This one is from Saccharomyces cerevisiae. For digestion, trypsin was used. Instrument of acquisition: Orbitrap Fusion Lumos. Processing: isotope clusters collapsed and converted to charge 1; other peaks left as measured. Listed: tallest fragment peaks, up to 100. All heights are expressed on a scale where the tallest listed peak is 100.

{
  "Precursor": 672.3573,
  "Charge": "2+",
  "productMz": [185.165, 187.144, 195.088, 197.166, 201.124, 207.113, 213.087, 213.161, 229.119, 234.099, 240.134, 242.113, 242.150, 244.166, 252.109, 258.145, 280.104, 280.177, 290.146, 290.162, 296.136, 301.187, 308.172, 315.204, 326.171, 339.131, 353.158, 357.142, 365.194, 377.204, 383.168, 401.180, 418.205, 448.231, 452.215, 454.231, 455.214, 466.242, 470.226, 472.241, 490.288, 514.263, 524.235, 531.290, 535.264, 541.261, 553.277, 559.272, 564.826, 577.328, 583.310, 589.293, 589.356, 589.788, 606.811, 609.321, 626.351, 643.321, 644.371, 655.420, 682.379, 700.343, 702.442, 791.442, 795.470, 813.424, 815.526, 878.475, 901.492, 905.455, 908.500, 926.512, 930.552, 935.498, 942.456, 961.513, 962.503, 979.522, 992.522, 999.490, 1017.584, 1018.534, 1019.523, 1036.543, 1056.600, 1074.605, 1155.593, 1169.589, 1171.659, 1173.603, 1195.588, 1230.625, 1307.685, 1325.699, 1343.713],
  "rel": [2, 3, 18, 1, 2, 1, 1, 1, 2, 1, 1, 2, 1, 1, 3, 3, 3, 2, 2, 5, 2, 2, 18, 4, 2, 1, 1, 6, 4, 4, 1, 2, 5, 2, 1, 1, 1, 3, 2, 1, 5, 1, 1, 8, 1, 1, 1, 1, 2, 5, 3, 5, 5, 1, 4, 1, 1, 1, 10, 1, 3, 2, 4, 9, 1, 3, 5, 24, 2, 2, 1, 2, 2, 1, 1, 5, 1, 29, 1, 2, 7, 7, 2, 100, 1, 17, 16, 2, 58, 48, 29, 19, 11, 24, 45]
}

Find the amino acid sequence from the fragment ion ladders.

For precursor m/z 672.3573 and charge 2+: neutral mass 1342.700 Da.

Reading the y ions from the C-terminus, with water plus a proton (19.018) as the start:
y2 290.146: +271.128 = maybe D + R; order not shown
y3 418.205: +128.059 = Q
y4 531.290: +113.085 = L/I
y5 644.371: +113.081 = L/I
y6 791.442: +147.071 = F
y7 878.475: +87.033 = S
y8 979.522: +101.047 = T
y9 1036.543: +57.021 = G
y10 1173.603: +137.060 = H
y11 1230.625: +57.022 = G
Spacing between the final y ion and MH+: 113.08 = L/I

The b-ion series, read from the N-terminus, with a start of 1.007 (one proton):
b? 308.172: +307.165 = a gap (residues unknown)
b? 365.194: +57.022 = G
b? 466.242: +101.048 = T
b? 553.277: +87.035 = S
b? 700.343: +147.066 = F
b? 813.424: +113.081 = L/I
b? 926.512: +113.088 = L/I
b? 1169.589: +243.077 = maybe D + Q, or E + N; order not shown
How far from the last b ion to MH+ minus water? 156.11 = R

From b 1169.589, y 290.146 and the neutral mass: 115.02 = D

The matching sequence is IGHGTSFLLQDR, which has a calculated mass of 1342.699 Da. Caveat: nothing in these steps tells L from I.

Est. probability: 99%
Marked peaks: y2 = 290.15, y3 = 418.21, y4 = 531.29, y5 = 644.37, y6 = 791.44, y7 = 878.48, y8 = 979.52, y9 = 1036.54, y10 = 1173.60, y11 = 1230.63, b3 = 308.17, b4 = 365.19, b5 = 466.24, b6 = 553.28, b7 = 700.34, b8 = 813.42, b9 = 926.51, b11 = 1169.59, y3-NH3 = 401.18, y4-NH3 = 514.26, y8-H2O = 961.51, y8-NH3 = 962.50, y9-H2O = 1018.53, y9-NH3 = 1019.52, y10-H2O = 1155.59, y11-H2O^2 = 606.81, b3-H2O = 290.16, b5-H2O = 448.23, b6-H2O = 535.26, b9-H2O = 908.50, a3 = 280.18, precursor = 1343.71, int. GH = 195.09, int. LQ = 242.15, int. GHG = 252.11, int. HGT = 296.14, int. GHGT = 353.16, int. HGTS = 383.17